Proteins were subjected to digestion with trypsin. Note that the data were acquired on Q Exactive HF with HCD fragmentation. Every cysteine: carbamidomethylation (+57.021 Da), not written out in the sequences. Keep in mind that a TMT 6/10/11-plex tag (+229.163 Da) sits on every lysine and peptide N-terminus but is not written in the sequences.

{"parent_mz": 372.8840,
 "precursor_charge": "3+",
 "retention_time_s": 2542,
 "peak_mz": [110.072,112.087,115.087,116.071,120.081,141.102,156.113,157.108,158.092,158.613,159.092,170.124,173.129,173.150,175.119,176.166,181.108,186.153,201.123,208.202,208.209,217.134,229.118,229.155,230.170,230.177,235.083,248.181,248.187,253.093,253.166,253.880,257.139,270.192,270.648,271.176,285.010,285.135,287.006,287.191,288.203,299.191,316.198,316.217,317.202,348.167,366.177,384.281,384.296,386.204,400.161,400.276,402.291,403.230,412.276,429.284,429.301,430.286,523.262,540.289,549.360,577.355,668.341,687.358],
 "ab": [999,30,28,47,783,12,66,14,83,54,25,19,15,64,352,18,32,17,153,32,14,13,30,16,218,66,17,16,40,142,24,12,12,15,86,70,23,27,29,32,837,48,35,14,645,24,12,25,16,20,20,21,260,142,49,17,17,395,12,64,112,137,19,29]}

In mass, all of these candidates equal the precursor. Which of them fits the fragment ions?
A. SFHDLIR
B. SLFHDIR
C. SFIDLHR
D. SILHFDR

The answer is SLFHDIR, option B.

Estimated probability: 0.99
Fragment annotation:
| m/z | ion |
|---|---|
| 175.12 | y1 |
| 288.20 | y2 |
| 403.23 | y3 |
| 540.29 | y4 |
| 270.65 | y4++ |
| 687.36 | y5 |
| 317.20 | b1 |
| 430.29 | b2 |
| 577.36 | b3 |
| 157.11 | y1-H2O |
| 158.09 | y1-NH3 |
| 270.19 | y2-H2O |
| 271.18 | y2-NH3 |
| 386.20 | y3-NH3 |
| 523.26 | y4-NH3 |
| 412.28 | b2-H2O |
| 402.29 | a2 |
| 549.36 | a3 |
| 201.12 | int(DI-CO) |
| 229.12 | int(DI) |
| 253.09 | int(HD) |
| 257.14 | int(FH-CO) |
| 285.14 | int(FH) |
| 366.18 | int(HDI) |
| 400.16 | int(FHD) |
| 110.07 | H immonium |
| 112.09 | R-NH3 immonium |
| 120.08 | F immonium |
| 230.17 | cleaved tag |